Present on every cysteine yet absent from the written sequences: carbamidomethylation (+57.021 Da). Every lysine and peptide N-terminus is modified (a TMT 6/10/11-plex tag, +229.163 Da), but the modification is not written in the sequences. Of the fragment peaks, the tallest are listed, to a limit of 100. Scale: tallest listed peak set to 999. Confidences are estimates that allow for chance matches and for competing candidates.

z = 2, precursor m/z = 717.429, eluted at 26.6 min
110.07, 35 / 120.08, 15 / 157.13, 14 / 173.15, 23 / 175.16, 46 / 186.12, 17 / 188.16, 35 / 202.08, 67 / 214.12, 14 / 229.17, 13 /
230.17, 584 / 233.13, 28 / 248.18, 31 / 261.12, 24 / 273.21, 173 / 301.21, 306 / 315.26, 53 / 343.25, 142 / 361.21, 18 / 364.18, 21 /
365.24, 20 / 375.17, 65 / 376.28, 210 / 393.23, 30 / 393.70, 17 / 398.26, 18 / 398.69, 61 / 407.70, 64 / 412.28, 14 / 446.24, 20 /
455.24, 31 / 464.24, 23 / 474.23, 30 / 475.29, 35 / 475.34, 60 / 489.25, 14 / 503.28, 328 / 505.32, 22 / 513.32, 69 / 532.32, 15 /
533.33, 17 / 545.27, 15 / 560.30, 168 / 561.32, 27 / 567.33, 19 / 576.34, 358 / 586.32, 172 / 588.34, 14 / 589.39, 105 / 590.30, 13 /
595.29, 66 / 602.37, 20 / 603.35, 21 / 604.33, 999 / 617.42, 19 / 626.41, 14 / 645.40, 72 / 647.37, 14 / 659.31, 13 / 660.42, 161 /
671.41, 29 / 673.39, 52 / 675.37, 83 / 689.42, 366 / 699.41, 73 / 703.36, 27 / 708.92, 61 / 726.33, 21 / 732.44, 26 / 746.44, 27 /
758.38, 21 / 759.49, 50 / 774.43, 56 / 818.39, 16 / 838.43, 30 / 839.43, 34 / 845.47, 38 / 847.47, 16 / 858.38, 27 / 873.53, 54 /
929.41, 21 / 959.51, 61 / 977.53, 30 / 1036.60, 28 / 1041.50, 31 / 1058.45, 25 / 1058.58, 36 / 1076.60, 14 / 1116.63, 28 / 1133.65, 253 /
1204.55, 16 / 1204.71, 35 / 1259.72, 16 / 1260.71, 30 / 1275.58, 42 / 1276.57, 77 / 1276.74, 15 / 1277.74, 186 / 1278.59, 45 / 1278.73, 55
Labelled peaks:
ion	m/z
cleaved tag	230.17
a1	273.21
b1	301.21
PYN internal	375.17
y1	376.28
b2	398.26
PYNV internal	474.23
y2	475.34
a3	533.33
PYNVA internal	545.27
b3	561.32
y8++	567.33
y3	589.39
a4	647.37
PYNVAN internal	659.31
y4	660.42
b4	675.37
precursor-NH3++	708.92
a5	746.44
y5	759.49
b5	774.43
b6	845.47
y6	873.53
b7	959.51
y7	1036.60
b8	1058.58
y8-NH3	1116.63
y8	1133.65
Possible sequences: {"APYNVANVK": "firm, 99%"}
Calculated monoisotopic mass: 1432.8444 Da
Intensity explained: 36%
Bonds covered: 8 of 8
Cleavage: one end was not made by the enzyme
Order taken from the database: none

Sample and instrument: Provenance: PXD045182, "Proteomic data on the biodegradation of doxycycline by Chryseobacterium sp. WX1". This sample is of Chryseobacterium sp. P567 origin. Digestion was done with trypsin. Instrument: Orbitrap Exploris 480, HCD.